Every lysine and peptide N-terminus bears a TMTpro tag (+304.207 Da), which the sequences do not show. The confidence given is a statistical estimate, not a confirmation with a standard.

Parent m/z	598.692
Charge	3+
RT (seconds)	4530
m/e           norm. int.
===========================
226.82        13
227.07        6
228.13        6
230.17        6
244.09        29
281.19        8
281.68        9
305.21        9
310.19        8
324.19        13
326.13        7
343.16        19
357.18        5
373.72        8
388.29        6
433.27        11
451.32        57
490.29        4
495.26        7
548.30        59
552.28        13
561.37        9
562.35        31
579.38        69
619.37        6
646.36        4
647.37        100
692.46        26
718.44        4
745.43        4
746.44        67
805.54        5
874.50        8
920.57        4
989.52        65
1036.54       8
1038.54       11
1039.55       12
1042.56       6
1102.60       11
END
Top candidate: QDVVQDLIQK - 99%
Mods: only the fixed ones; Formula: C67[13C]14H138N16[15N]4O24; Calculated mass: 1793.0544 Da; Matched intensity: 81%; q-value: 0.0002; Taxon: Bdellovibrio bacteriovorus; Observed mass: 1793.054 Da; Order not fixed by the main ion series: none
Fragment ions: [(647.37, "b3"), (579.38, "y2"), (746.44, "b4"), (989.52, "b6"), (548.30, "b2"), (451.32, "y1"), (562.35, "y2-NH3"), (244.09, "internal QD"), (692.46, "y3"), (343.16, "internal VQD"), (1102.60, "b7"), (433.27, "b1"), (561.37, "y2-H2O"), (281.68, "y2-NH3^2"), (305.21, "intact tag"), (874.50, "b5"), (619.37, "a3"), (228.13, "internal VQ"), (805.54, "y4"), (357.18, "internal QDL"), (718.44, "a4"), (920.57, "y5")]

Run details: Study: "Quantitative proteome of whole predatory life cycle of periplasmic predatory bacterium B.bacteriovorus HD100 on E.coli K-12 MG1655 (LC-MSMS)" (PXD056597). The sample is from Bdellovibrio bacteriovorus HD100. Conditions of this sample: strain: HD100 and K-12 MG1655; material: cell pellet; genotype: wild type; medium: Ca/HEPES buffer. The proteins were cleaved with trypsin. Data were collected on Orbitrap Fusion Lumos.